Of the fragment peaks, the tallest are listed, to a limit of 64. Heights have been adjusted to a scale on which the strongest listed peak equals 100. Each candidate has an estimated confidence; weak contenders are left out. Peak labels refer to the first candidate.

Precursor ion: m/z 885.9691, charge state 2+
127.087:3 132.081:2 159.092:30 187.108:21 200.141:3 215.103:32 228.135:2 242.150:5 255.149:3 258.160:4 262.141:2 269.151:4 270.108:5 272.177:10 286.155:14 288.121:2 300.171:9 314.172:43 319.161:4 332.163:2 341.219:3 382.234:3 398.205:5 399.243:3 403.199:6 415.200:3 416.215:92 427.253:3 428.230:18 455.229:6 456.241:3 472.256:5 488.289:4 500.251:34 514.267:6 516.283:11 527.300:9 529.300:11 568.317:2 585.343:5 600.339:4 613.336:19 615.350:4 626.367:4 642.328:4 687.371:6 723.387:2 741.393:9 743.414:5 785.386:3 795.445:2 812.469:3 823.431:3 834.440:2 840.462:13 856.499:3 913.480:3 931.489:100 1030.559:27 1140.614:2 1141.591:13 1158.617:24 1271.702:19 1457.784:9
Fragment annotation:
y9 931.489
y4 416.215
b3 314.172
b4 500.251
b2 215.103
immonium W 159.092
y10 1030.559
y11 1158.617
a2 187.108
b5 613.336
y12 1271.702
int. WLQ 428.230
int. VW 286.155
y11-NH3 1141.591
b7 840.462
y5 529.300
int. PFSAL 516.283
int. WL-CO 272.177
b6 741.393
y13 1457.784
int. VWLQ 527.300
int. WL 300.171
int. PFSA 403.199
y7 687.371
y4-H2O 398.205
a5 585.343
int. LQ 242.150
a4 472.256
int. PGD 270.108
y6 600.339
y3 319.161
int. VW-CO 258.160
int. LQV 341.219
b7-NH3 823.431
int. VWL 399.243
int. QV-CO 200.141
y9-H2O 913.480
a7 812.469
y8 834.440
int. QV 228.135
y11-H2O 1140.614
y2 262.141
b6-H2O 723.387
int. PFS 332.163
Peptide candidates: {"DVVWLQVPFSALPGDK": "fairly confident, 90%"}
Modifications: none
Monoisotopic mass: 1769.9352 Da
Error: -6.5 ppm
Bonds covered: 13 of 15
Organism: Escherichia coli
Neutral mass: 1769.924 Da
Order taken from the database: D1-V2, D15-K16

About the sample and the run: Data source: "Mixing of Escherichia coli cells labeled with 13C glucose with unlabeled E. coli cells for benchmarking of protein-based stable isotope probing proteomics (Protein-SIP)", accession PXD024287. Sample: Escherichia coli. Conditions of this sample: strain: K-12; material: cell pellet; medium: M9 minimal medium with glucose. Cleaved with trypsin. Fragment spectra were generated by HCD and measured on Q Exactive Plus.